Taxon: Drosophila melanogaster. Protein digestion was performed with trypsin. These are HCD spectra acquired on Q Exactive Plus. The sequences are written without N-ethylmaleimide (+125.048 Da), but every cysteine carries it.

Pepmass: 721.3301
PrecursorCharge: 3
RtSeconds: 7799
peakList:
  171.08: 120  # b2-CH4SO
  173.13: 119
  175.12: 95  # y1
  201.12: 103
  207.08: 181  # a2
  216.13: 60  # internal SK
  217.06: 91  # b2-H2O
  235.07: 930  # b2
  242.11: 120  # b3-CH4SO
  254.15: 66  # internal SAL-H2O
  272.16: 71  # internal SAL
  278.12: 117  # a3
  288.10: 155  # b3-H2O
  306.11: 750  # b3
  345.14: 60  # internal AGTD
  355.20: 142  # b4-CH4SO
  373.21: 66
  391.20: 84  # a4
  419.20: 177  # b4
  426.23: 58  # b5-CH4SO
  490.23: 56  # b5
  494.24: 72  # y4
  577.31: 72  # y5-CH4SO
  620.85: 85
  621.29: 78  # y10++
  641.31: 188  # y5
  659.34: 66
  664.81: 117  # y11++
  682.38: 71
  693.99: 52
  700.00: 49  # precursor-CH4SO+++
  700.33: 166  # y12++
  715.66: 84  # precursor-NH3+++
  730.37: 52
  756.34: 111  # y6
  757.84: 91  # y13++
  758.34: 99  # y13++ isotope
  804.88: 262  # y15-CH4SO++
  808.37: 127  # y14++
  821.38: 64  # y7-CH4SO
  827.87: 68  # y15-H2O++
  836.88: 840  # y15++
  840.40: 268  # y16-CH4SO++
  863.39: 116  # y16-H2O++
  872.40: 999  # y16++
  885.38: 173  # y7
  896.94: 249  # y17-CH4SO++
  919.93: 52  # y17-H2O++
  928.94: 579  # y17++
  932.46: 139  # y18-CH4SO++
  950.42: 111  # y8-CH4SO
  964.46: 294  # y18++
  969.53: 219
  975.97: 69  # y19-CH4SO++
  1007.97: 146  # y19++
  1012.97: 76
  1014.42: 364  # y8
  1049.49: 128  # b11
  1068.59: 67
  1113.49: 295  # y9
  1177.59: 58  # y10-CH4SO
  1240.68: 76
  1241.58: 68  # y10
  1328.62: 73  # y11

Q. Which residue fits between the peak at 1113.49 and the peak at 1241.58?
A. The spacing of 128.09 matches lysine (K), whose residue mass is 128.09.

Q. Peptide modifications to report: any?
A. Yes, namely oxidation on M1 and oxidation on M18.

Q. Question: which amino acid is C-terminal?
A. Arginine, symbol R.

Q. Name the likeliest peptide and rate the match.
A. M(+15.99)SALAGTDASKVEEDFTM(+15.99)AR
Assignment confidence: 0.99
Competing matches: nothing close

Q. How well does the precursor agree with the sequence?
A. The deviation from the calculated m/z of 721.3295 is +0.8 ppm.

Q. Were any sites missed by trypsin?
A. Number missed: 1, directly after K11.

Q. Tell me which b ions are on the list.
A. b2, b3, b4, b5 and b11.

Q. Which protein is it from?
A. Kinesin heavy chain (Khc, P17210), residues 596 to 615.